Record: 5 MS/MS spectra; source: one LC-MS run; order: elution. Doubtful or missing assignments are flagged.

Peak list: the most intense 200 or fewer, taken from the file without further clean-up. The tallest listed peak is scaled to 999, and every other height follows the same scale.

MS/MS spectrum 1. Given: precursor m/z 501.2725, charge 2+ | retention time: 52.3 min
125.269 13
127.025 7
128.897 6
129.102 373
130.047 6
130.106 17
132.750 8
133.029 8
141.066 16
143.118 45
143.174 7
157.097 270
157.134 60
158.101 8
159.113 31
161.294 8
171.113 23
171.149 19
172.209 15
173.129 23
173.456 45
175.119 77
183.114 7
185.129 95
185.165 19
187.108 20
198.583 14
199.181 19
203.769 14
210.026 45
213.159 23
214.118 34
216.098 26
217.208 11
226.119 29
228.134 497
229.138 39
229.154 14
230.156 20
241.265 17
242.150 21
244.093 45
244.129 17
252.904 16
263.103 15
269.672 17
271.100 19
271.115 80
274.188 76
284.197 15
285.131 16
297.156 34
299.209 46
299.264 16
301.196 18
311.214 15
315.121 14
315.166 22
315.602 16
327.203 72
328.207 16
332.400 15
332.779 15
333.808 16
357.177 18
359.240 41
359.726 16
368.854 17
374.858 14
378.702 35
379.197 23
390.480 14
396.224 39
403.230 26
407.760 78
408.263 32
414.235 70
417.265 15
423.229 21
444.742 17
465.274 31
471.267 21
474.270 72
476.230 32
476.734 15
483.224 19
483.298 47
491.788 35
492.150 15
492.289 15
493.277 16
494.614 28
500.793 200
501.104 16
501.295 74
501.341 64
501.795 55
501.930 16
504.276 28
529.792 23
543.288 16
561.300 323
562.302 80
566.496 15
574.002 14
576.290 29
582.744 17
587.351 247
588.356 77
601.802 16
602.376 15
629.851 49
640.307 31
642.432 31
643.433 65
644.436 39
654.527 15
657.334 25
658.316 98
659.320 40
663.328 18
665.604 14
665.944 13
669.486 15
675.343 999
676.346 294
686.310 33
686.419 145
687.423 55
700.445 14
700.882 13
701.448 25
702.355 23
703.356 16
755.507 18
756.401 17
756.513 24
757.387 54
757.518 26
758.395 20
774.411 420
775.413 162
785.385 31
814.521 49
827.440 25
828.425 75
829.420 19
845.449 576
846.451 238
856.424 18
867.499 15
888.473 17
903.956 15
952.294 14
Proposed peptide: (carb)-IAVNGTEVR
Match confidence: likely
Competing matches: nothing close
Observed mass: 1000.530 Da
Labelled peaks: 675.343: y6, 845.449: y8, 228.134: b2, 774.411: y7, 129.102: a1, 561.300: y5, 676.346: y6 isotope, 157.097: b1, 846.451: y8 isotope, 775.413: y7 isotope, 658.316: y6-NH3, 562.302: y5 isotope, 175.119: y1, 274.188: y2, 828.425: y8-NH3, 327.203: b3, 757.387: y7-NH3, 299.209: a3, 143.118: AV-CO internal, 659.320: y6-NH3 isotope, 229.138: b2 isotope, 378.702: y7-H2O^2, 214.118: VN internal, 504.276: y4, 403.230: y3, 657.334: y6-H2O, 379.197: y7-NH3^2, 171.113: AV internal, 423.229: y8^2, 758.395: y7-NH3 isotope, 130.106: a1 isotope, 756.401: y7-H2O, 244.129: y4-NH3^2, 543.288: y5-H2O, 328.207: b3 isotope, 158.101: b1 isotope

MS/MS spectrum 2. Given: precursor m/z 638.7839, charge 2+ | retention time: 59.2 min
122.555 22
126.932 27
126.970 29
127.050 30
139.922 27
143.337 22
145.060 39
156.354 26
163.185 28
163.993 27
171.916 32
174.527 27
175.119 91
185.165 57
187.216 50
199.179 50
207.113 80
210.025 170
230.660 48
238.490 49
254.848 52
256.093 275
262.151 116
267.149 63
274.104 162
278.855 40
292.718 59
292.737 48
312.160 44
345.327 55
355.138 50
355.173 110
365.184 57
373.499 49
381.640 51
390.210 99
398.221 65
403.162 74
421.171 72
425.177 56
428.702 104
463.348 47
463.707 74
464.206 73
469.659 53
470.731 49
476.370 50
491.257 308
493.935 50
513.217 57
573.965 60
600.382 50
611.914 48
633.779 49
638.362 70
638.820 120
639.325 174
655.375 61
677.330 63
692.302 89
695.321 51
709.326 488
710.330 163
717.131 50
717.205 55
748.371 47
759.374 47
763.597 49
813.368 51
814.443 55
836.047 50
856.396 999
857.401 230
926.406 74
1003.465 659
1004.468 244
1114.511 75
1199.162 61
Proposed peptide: GSEFFW(diox)TQSR
Match confidence: probable
Competing matches: nothing close
Calculated monoisotopic mass: 1275.5520 Da
Protein's organism: Dehalococcoides mccartyi
Observed mass: 1275.553 Da
Residues whose order the peaks leave open: G1-S2
Labelled peaks: 856.396: y6, 1003.465: y7, 709.326: y5, 491.257: y4, 256.093: b3-H2O, 1004.468: y7 isotope, 857.401: y6 isotope, 710.330: y5 isotope, 274.104: b3, 262.151: y2, 428.702: y6^2, 390.210: y3, 175.119: y1, 692.302: y5-NH3, 403.162: b4-H2O, 421.171: b4, 513.217: FFW(diox) internal, 145.060: b2, 127.050: b2-H2O

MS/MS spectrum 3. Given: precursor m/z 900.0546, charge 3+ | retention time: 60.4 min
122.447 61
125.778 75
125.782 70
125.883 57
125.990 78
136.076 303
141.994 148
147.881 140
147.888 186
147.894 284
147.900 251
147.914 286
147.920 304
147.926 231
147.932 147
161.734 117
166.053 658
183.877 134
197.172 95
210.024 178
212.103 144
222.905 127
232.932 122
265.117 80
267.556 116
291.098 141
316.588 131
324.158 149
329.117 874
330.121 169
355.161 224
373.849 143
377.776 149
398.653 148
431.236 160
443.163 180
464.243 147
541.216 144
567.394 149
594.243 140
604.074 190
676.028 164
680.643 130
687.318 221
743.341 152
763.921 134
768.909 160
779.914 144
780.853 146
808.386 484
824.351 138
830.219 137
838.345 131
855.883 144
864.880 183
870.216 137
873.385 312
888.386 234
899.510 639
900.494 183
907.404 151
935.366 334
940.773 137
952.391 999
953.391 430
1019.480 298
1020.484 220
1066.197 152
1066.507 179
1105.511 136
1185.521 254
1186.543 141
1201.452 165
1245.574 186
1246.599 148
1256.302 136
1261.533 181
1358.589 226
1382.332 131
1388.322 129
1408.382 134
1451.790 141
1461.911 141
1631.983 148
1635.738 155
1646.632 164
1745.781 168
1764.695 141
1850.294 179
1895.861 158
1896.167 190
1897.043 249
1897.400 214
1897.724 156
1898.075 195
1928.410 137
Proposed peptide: YTTENKAPNPEQGEDAPPEWNYM(ox) with an M+1 precursor
Match confidence: probable
Competing matches: nothing close
Calculated monoisotopic mass: 2696.1337 Da
Protein's organism: Dehalococcoides mccartyi
Observed mass: 2697.142 Da (M+1 peak)
Residues whose order the peaks leave open: Y1-T2, T3-A7, P8-N9, P10-E11, G13-A16, P17-W20
Labelled peaks: 952.391: y7, 329.117: y2, 166.053: y1, 808.386: b7, 953.391: y7 isotope, 935.366: y7-NH3, 873.385: b16^2, 136.076: Imm-Y, 1019.480: b9, 888.386: y7-CH4SO, 355.161: PEQ internal, 687.318: b12^2, 1020.484: b9 isotope, 1245.574: b11, 864.880: b16-NH3^2, 443.163: y3, 330.121: y2 isotope, 1745.781: b16, 324.158: PPE internal, 265.117: b2

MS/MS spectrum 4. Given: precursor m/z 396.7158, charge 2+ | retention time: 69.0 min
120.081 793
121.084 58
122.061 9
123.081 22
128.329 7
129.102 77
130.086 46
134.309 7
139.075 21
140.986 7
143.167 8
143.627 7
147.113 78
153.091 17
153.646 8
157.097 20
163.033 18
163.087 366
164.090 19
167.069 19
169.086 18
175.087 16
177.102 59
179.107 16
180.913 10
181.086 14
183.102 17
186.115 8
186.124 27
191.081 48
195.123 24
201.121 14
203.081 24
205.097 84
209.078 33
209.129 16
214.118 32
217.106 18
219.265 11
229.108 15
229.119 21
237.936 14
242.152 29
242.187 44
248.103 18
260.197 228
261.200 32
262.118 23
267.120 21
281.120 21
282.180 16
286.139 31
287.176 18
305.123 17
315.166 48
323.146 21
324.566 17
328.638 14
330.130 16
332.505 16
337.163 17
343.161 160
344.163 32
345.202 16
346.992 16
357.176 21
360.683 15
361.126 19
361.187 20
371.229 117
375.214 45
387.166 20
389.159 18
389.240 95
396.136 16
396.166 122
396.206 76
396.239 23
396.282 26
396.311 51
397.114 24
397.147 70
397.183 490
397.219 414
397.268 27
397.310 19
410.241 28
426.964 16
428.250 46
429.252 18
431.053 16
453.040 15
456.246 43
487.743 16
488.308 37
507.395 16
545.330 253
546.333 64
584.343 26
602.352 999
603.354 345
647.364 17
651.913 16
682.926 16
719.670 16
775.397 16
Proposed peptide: (carb)-FGGVELK
Match confidence: probable
Competing matches: nothing close
Calculated monoisotopic mass: 791.4178 Da
Protein's organism: Dehalococcoides mccartyi
Observed mass: 791.417 Da
Residues whose order the peaks leave open: none
Labelled peaks: 602.352: y6, 120.081: Imm-F, 163.087: a1, 603.354: y6 isotope, 545.330: y5, 260.197: y2, 343.161: GGVE internal, 371.229: y3-H2O, 389.240: y3, 147.113: y1, 129.102: y1-H2O, 546.333: y5 isotope, 121.084: Imm-F isotope, 191.081: b1, 130.086: y1-NH3, 242.187: y2-H2O, 488.308: y4, 214.118: GGV internal, 344.163: GGVE internal isotope, 261.200: y2 isotope, 286.139: GVE internal, 584.343: y6-H2O, 229.119: VE internal, 157.097: GV internal, 164.090: a1 isotope, 248.103: b2, 305.123: b3

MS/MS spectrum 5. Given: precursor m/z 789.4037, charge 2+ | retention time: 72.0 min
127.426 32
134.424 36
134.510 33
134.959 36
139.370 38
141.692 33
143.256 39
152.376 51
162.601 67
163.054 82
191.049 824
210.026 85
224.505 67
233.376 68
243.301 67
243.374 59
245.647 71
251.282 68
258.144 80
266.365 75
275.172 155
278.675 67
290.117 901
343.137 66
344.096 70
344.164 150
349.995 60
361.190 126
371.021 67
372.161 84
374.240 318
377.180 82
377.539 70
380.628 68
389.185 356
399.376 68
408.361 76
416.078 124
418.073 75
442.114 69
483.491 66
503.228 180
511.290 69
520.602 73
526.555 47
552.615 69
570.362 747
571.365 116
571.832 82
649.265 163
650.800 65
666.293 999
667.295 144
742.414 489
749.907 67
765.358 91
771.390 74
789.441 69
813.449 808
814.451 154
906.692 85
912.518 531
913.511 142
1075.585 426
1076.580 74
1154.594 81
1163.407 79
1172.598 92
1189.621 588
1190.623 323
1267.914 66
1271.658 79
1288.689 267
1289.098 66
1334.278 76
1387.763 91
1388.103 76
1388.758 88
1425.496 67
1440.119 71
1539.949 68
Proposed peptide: (carb)-M(ox)VVNYVAGDPVVQK
Match confidence: probable
Competing matches: nothing close
Calculated monoisotopic mass: 1576.7919 Da
Protein's organism: Dehalococcoides mccartyi
Observed mass: 1576.793 Da
Residues whose order the peaks leave open: G8-D9, P10-V11, Q13-K14
Labelled peaks: 666.293: b5, 290.117: b2, 191.049: b1, 813.449: y8, 570.362: y5, 1189.621: y11, 912.518: y9, 742.414: y7, 1075.585: y10, 389.185: b3, 1190.623: y11 isotope, 374.240: y3, 1288.689: y12, 503.228: b4, 649.265: b5-NH3, 275.172: y2, 814.451: y8 isotope, 667.295: b5 isotope, 361.190: a3, 571.365: y5 isotope, 1172.598: y11-NH3, 1387.763: y13, 765.358: b6, 1388.758: y13 isotope, 163.054: a1, 377.180: VNY internal, 258.144: y2-NH3, 1271.658: y12-NH3, 1076.580: y10 isotope

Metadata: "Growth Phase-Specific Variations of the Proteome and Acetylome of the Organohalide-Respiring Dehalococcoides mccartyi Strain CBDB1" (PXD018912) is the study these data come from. Source species: Dehalococcoides mccartyi CBDB1. The study examines how the proteome and the lysine acetylome of the organohalide-respiring bacterium Dehalococcoides mccartyi strain CBDB1 change across growth phases when it grows on 1,2,3-trichlorobenzene. Triplicate cultures were harvested in exponential and stationary phase. A second experiment also covered the inoculum and a control culture without electron acceptor, alongside transcript quantification of reductive dehalogenase genes. Urea lysis with freeze/thaw and sonication, DTT/IAA, trypsin digestion, C18 desalting; acetyl-lysine peptides enriched with PTMScan antibody beads; nanoLC C18 100 min gradient, Orbitrap Fusion or Q Exactive HF, HCD data-dependent acquisition. Sample details: strain: CBDB1; material: cells; medium: carbonate-buffered synthetic medium with acetate, hydrogen and 1,2,3-trichlorobenzene. The proteins were cleaved with trypsin.